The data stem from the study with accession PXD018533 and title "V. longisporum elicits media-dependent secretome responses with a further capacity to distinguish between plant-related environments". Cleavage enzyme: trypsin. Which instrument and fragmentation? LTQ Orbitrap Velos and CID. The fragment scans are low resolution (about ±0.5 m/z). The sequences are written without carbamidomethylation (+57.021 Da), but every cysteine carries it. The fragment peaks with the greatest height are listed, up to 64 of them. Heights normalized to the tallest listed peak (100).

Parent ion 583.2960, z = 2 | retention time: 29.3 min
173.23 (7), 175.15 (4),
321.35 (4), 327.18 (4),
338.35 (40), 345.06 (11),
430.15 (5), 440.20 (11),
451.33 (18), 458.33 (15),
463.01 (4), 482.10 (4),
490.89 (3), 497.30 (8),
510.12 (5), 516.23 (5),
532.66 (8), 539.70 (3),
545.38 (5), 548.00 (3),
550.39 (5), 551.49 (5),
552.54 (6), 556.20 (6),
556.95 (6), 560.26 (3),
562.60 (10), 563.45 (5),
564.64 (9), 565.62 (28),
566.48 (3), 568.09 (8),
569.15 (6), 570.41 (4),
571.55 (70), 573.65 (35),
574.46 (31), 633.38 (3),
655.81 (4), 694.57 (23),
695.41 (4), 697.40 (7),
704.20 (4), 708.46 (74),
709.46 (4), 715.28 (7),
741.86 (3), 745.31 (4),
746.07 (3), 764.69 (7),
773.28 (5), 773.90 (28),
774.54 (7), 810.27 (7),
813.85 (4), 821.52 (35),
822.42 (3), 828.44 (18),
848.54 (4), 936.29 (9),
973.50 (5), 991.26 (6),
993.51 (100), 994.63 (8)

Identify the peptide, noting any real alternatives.
TAGDIQEIYR
Posterior probability: 99%

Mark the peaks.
[(175.15, "y1+"), (338.35, "y2+"), (451.33, "y3+"), (708.46, "y5+"), (821.52, "y6+"), (936.29, "y7+"), (993.51, "y8+"), (173.23, "b2+"), (345.06, "b4+"), (458.33, "b5+"), (715.28, "b7+"), (828.44, "b8+"), (327.18, "b4-H2O+"), (440.20, "b5-H2O+"), (697.40, "b7-H2O+"), (973.50, "b9-H2O+"), (709.46, "y5+ iso1"), (822.42, "y6+ iso1"), (994.63, "y8+ iso1")]